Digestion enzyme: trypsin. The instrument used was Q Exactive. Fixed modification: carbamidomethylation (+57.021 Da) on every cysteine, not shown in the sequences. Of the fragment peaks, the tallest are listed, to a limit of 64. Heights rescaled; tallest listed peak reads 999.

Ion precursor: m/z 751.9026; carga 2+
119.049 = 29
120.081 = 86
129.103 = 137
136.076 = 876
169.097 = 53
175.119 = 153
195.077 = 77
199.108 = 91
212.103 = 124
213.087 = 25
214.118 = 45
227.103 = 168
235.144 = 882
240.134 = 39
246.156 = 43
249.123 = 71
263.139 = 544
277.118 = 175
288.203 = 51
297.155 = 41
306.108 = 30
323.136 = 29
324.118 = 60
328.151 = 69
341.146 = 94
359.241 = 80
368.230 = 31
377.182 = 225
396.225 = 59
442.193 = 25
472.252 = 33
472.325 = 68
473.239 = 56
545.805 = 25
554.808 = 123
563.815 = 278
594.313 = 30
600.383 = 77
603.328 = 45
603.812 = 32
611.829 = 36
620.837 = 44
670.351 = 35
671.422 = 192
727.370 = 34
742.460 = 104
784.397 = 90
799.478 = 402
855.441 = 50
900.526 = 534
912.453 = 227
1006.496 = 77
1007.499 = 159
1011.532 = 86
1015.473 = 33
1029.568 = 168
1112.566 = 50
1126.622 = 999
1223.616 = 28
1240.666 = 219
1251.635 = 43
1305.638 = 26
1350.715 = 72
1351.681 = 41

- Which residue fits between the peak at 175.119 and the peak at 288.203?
  The match is leucine or isoleucine (L/I): gap 113.084, residue mass 113.084.

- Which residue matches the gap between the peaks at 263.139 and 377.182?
  The difference is 114.043, which corresponds to asparagine (N), residue mass 114.043.

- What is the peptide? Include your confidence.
  YVNPETGAAQLALR
Probability correct: 0.99
Competing matches: n/a

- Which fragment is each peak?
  {"imm. Y": 136.076, "y1": 175.119, "int(PE-CO)": 199.108, "int(NP)": 212.103, "int(VN)": 214.118, "int(PE)": 227.103, "a2": 235.144, "b2": 263.139, "y2": 288.203, "int(NPE-H2O)": 323.136, "int(PET)": 328.151, "int(NPE)": 341.146, "y3": 359.241, "b3": 377.182, "int(NPET)": 442.193, "y4": 472.325, "y11-H2O^2": 554.808, "y11^2": 563.815, "y5": 600.383, "y12-H2O^2": 611.829, "y12^2": 620.837, "y6": 671.422, "y7": 742.460, "y8": 799.478, "y9": 900.526, "y10": 1029.568, "y11": 1126.622, "y12": 1240.666}